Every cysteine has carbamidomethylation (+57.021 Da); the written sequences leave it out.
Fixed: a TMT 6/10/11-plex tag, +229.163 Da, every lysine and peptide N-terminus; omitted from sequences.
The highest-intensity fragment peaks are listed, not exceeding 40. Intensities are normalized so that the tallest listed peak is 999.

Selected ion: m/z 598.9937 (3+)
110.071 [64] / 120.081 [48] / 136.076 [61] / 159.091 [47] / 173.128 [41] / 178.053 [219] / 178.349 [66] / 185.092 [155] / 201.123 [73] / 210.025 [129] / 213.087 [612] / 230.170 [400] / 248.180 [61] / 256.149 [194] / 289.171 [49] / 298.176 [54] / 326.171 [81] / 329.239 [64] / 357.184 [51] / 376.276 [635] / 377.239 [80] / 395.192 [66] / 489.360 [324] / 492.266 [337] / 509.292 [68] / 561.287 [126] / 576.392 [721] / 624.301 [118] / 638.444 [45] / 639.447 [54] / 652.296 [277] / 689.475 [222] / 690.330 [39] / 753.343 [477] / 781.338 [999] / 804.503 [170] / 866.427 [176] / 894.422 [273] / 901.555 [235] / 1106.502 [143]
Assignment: FDCELPDISLK (prob. 99%)
Modifications: only the fixed ones
Formula: C75[13C]8H133N15[15N]2O24S
Error: -2.6 ppm
Intensity explained: 82%
Bonds covered: 10 of 10
Observed mass: 1793.959 Da
Order not fixed by the main ion series: none
Annotation: Imm-F 120.081, IS-CO internal 173.128, PD-CO internal 185.092, IS internal 201.123, PD internal 213.087, intact tag 230.170, LPD internal 326.171, y1 376.276, b1 377.239, y2 489.360, b2 492.266, y3 576.392, a3 624.301, b3 652.296, y4 689.475, a4 753.343, b4 781.338, y5 804.503, a5 866.427, b5 894.422, y6 901.555, b7 1106.502

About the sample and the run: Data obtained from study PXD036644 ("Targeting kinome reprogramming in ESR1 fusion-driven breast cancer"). Species in the dataset: Homo sapiens and Mus musculus. Conditions of this sample: material: patient-derived xenograft tumor; clinical group: ER-positive breast cancer; fraction: 04. The protein sample was treated with trypsin for digestion. The spectra come from LTQ Orbitrap, and fragmentation was by HCD.